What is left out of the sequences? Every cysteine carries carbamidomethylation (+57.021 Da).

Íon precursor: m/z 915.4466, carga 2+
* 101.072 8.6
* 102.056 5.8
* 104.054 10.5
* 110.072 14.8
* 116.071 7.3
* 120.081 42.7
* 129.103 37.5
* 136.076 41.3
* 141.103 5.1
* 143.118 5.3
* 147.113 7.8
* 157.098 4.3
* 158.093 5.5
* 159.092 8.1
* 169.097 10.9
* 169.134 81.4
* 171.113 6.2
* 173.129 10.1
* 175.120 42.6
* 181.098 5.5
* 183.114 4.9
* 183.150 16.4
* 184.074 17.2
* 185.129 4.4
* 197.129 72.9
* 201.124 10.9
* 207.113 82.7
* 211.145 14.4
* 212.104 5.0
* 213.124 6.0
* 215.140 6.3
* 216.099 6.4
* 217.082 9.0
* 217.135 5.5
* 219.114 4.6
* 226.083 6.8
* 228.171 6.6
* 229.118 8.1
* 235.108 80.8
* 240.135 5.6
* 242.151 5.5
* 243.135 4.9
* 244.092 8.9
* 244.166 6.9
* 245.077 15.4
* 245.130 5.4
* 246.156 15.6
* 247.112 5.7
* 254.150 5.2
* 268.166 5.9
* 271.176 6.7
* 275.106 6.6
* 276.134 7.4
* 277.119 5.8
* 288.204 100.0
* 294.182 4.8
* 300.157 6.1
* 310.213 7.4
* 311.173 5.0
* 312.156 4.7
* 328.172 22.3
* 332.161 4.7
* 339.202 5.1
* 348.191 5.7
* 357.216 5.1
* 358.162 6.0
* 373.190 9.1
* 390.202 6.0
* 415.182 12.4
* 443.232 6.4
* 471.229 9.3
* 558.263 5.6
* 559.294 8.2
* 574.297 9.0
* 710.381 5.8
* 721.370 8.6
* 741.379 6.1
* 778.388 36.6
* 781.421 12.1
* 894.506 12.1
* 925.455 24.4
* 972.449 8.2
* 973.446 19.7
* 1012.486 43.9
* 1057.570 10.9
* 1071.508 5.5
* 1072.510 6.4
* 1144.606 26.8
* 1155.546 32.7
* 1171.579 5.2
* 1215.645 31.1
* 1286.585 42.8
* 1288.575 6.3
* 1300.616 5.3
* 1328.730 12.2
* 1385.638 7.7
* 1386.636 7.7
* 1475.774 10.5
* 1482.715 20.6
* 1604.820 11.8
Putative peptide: AYLPVME(+14.02)SFGFNGDLR [good]
Modifications: methylation on E7
Molecular formula: C84H124N20O24S
Mass error: -1.7 ppm
Share of listed intensity explained: 60%
Bonds covered: 11 of 15
From protein: Elongation factor 2 (cot-3, Q96X45)
Residues: 771-786
Organism: Neurospora crassa
Fragment annotation: [(288.204, "y2"), (207.113, "a2"), (169.134, "PV-CO internal"), (235.108, "b2"), (197.129, "PV internal"), (1012.486, "y9"), (1286.585, "y11"), (120.081, "immonium F"), (175.120, "y1"), (136.076, "immonium Y"), (778.388, "y7"), (1155.546, "y10"), (925.455, "y8"), (328.172, "PVM internal"), (1482.715, "y13"), (183.150, "LP-CO internal"), (211.145, "LP internal"), (201.124, "DL-CO internal"), (104.054, "immonium M"), (471.229, "PVME(+14.02) internal"), (574.297, "y5"), (721.370, "y6"), (229.118, "DL internal"), (310.213, "LPV internal"), (271.176, "y2-NH3"), (275.106, "ME(+14.02) internal"), (443.232, "y4-NH3"), (247.112, "ME(+14.02)-CO internal"), (348.191, "b3"), (558.263, "PVME(+14.02)S internal"), (158.093, "y1-NH3")]

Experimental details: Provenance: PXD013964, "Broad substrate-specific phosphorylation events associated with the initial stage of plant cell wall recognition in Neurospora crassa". Origin (species): Neurospora crassa. Sample details: strain: FGSC 2489; genotype: wild type; medium: Vogel's salts, pre-grown on 2% sucrose; treatment: cellobiose; dose: 0.5%; time: 2 minute. Digestion: trypsin. Data acquired on Q Exactive.